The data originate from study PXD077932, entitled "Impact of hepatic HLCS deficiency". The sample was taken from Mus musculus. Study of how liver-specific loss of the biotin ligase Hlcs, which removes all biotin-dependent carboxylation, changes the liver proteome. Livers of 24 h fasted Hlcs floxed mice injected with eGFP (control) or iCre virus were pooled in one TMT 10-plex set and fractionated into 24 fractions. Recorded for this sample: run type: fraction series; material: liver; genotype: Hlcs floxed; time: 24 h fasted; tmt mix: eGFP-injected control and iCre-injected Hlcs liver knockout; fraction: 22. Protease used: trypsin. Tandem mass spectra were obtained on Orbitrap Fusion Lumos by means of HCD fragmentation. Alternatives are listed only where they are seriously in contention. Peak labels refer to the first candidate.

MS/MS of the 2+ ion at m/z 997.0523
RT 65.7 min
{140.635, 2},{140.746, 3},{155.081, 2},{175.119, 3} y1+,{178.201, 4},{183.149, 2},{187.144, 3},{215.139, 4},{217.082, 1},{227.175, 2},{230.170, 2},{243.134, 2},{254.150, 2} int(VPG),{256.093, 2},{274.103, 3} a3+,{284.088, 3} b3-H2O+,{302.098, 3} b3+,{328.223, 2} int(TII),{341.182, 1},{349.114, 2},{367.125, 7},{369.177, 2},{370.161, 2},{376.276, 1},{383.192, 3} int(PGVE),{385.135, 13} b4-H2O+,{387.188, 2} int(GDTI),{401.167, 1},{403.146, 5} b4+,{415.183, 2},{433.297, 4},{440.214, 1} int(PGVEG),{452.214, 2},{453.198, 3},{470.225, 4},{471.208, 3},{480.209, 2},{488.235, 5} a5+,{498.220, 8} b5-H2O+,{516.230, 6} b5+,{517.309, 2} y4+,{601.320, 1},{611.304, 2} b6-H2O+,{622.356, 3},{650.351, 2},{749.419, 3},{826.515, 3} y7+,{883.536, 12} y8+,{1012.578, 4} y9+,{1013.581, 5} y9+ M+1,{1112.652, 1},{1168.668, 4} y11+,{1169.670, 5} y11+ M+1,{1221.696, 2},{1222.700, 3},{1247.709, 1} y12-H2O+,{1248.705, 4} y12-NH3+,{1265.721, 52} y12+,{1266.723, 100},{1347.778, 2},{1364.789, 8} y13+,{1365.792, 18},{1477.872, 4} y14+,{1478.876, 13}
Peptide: EGDTIIVPGVEGPIVTQIR
Confidence in the match: 99%
Mods: none
Formula: C88H149N23O29
Monoisotopic mass: 1992.0892 Da
Precursor error: +0.4 ppm
Intensity explained: 44%
Neutral mass: 1992.090 Da
Order not shown by the fragments: E1-D3, G9-V10, P13-V15, T16-I18